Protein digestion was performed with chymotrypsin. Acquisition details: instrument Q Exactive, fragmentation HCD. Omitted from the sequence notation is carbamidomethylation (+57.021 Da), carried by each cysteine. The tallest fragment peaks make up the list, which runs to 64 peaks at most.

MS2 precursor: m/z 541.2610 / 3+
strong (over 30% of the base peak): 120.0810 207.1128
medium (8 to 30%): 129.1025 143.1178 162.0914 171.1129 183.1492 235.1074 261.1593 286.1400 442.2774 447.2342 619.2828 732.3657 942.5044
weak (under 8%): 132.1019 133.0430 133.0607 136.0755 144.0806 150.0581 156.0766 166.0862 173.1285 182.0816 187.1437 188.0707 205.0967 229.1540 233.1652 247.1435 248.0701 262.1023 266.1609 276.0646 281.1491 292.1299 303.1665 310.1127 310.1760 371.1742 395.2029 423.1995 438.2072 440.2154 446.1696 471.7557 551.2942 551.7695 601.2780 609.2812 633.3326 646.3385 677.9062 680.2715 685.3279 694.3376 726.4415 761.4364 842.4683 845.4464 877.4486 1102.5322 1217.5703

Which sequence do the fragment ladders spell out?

The neutral mass is 1620.761 Da for the 3+ precursor at m/z 541.2610.

Reading the y ions from the C-terminus, with water plus a proton (19.018) as the start:
y1 182.0816: +163.0638 = Y
y2 310.1760: +128.0944 = K
y3 447.2342: +137.0582 = H
y5 619.2828: +172.0486 = a gap that could be D + G
y6 732.3657: +113.0829 = L/I
y7 845.4464: +113.0807 = L/I
y8 942.5044: +97.0580 = P
y9 1102.5322: +160.0278 = C(+57.02)
y10 1217.5703: +115.0381 = D
Intact peptide (MH+) less the final y ion: 404.20 = residues left unassigned

b series, N-terminal end first, starting from the mass of a proton (1.007):
b2 235.1074: +234.1001 = a gap that could be A + Y, or F + S, or H + P
b3 292.1299: +57.0225 = G
b? 680.2715: +388.1416 = residues left unassigned

Joining the ladders at b 292.1299 and y 1217.5703: 113.08 = L/I

That gives [234.1001]GLDCPLL[172.0486]HKY; these steps do not settle the rest. L stands for leucine or isoleucine, which have the same mass.

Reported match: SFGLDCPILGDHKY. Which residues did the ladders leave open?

234.1001: SF, 234.100 by calculation
172.0486: GD, 172.048 by calculation
Total: 1620.761 Da calculated, 1620.761 Da from the precursor.

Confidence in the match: confident
Assigned peaks: a2 = 207.1128; imm F = 120.0810; y8 = 942.5044; internal-GL-CO = 143.1178; y6 = 732.3657; y5 = 619.2828; b2 = 235.1074; internal-GL = 171.1129; y3 = 447.2342; internal-GLD = 286.1400; b3 = 292.1299; imm C(cam) = 133.0430; internal-DC = 276.0646; y9++ = 551.7695; y12++ = 694.3376; imm Y = 136.0755; y8++ = 471.7557; y2 = 310.1760; internal-HK = 266.1609; internal-GDHK = 438.2072; y10 = 1217.5703; internal-FG = 205.0967; internal-PILGDH = 633.3326; y7 = 845.4464; y10++ = 609.2812; y1 = 182.0816; internal-LGDH = 423.1995; y9 = 1102.5322; internal-DC-CO = 248.0701; internal-GLDC = 446.1696; y5-H2O = 601.2780; internal-CPI = 371.1742; internal-GDH = 310.1127; b6 = 680.2715; y12-H2O++ = 685.3279